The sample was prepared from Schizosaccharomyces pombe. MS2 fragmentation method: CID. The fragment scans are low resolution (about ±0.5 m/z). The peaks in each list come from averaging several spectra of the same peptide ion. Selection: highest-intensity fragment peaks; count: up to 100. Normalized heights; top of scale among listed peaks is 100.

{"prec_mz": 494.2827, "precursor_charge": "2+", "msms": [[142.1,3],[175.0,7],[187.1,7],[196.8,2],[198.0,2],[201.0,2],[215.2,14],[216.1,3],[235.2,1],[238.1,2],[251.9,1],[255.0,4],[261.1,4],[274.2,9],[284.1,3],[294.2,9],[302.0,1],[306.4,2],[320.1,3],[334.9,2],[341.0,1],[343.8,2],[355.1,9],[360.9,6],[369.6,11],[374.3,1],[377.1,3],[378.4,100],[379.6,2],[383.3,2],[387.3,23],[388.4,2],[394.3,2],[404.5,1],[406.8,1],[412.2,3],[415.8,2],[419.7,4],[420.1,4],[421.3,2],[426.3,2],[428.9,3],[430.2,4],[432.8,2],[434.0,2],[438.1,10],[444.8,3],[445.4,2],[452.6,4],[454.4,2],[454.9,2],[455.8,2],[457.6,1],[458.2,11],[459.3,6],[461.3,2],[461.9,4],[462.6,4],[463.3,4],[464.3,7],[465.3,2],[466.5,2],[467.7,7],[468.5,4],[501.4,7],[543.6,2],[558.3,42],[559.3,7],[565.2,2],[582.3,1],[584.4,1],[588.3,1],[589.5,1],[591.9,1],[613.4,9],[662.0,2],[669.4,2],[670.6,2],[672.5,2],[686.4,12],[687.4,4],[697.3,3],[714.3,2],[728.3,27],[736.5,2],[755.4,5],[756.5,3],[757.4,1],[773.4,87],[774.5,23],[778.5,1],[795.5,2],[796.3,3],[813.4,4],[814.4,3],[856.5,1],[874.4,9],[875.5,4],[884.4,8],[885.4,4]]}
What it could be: {"ITSQGNLVR": "99%"}
Mods: none; Theoretical neutral mass: 986.5509 Da; Share of listed intensity explained: 59%; Cleavages seen: 7 of 8; Taxon: Schizosaccharomyces pombe; Stretches of unproven order: L7-V8
Interpreted peaks: 187.1 a2; 215.2 b2; 274.2 y2 or a3; 284.1 b3-H2O; 378.4 y7-H2O++; 387.3 y3; 388.4 y3 13C; 412.2 b4-H2O; 430.2 b4; 438.1 y8++; 501.4 y4; 558.3 y5; 559.3 y5 13C; 686.4 y6; 687.4 y6 13C; 697.3 b7-NH3; 755.4 y7-H2O; 773.4 y7; 774.5 y7 13C; 813.4 b8; 874.4 y8; 875.5 y8 13C